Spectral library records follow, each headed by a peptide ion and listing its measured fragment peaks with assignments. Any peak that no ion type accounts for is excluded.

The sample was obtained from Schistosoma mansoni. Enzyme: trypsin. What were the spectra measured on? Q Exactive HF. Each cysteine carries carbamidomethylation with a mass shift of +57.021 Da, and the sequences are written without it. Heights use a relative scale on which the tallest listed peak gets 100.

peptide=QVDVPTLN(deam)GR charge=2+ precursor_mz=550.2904
  {84.045, 5} Imm-Q-NH3
  {86.097, 13} Imm-L/I
  {88.039, 3} Imm-D
  {101.071, 6} a1
  {171.113, 2} PT-CO internal
  {175.119, 5} y1
  {199.107, 3} PT internal
  {200.139, 16} a2
  {210.123, 7} b2-H2O
  {211.107, 7} b2-NH3
  {228.134, 3} b2
  {232.140, 48} y2
  {325.150, 23} b3-H2O
  {326.133, 8} b3-NH3
  {329.679, 2} y6^2
  {330.140, 2} y3-NH3
  {343.160, 7} b3
  {347.167, 15} y3
  {424.218, 7} b4-H2O
  {460.250, 6} y4
  {541.286, 2} precursor-H2O^2
  {561.297, 5} y5
  {658.350, 100} y6
  {757.419, 16} y7
  {850.423, 2} b8-H2O
  {872.444, 37} y8
Certainty: 99%